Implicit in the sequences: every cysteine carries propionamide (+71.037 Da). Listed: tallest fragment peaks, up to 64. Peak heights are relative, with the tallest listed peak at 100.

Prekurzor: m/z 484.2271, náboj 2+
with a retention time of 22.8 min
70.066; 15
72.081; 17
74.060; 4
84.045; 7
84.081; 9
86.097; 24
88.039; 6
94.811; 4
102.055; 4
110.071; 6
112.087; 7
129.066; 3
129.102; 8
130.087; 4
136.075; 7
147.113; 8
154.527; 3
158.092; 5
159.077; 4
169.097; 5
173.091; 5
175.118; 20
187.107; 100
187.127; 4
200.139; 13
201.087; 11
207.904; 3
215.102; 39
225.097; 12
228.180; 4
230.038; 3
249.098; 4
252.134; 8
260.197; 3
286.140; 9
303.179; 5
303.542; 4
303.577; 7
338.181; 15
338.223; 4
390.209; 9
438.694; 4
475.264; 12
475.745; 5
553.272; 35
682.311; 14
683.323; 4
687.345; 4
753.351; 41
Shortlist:
- DVAEYSGAR [99%]
Mods: none
Formula: C40H62N12O16
Calculated mass: 966.4407 Da
Bonds covered: 6 of 8
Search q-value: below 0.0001
Neutral mass: 966.440 Da
Stretches of unproven order: D1-V2, G7-A8
Fragment annotation: a2 (187.107) | y7 (753.351) | b2 (215.102) | y5 (553.272) | y1 (175.118) | V immonium (72.081) | y6 (682.311) | int. AE (201.087) | b3 (286.140) | y4 (390.209) | R-NH3 immonium (112.087) | E-H2O immonium (84.045) | Y immonium (136.075) | a1 (88.039) | y1-NH3 (158.092) | int. AE-CO (173.091) | y3 (303.179) | E immonium (102.055) | int. GA (129.066)

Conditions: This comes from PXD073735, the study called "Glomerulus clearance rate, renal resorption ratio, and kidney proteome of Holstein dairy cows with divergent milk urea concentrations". The sample under study is from Bos taurus. Sample conditions: strain: German Holstein; material: kidney cortex and medulla; medium: total mixed ration, 15% crude protein. Digestion of the proteins employed trypsin. Acquisition was done on Q Exactive HF.